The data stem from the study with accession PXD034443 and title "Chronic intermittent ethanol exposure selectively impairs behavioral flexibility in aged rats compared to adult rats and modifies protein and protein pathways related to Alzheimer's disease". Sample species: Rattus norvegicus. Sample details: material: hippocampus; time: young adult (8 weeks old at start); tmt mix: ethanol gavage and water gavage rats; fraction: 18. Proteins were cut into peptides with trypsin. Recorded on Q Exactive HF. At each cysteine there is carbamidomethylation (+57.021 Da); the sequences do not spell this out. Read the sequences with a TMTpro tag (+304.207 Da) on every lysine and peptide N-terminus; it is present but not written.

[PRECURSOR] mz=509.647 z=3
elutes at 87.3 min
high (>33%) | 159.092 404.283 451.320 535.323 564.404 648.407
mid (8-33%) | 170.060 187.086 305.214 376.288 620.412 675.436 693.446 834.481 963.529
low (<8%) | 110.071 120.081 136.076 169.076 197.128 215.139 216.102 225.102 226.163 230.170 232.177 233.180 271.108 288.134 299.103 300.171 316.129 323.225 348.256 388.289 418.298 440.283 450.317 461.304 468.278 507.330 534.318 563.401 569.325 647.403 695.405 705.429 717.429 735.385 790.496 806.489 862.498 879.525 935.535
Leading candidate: VMIWELK
Estimated confidence: 98%
Close rivals: nothing close
PTMs: only the fixed ones
Elemental formula: C60[13C]14H121N11[15N]4O16S
Monoisotopic mass: 1525.9188 Da
Intensity explained: 86%
Cleavages seen: 6 of 6
Order not fixed by the main ion series: none
Labelled peaks:
451.32	y1
226.16	y1 2+
564.40	y2
693.45	y3
879.53	y4
404.28	b1
535.32	b2
648.41	b3
834.48	b4
963.53	b5
675.44	y3-H2O
862.50	y4-NH3
376.29	a1
507.33	a2
620.41	a3
806.49	a4
935.54	a5
288.13	WE-CO internal
300.17	IW internal
316.13	WE internal
159.09	W immonium
305.21	whole tag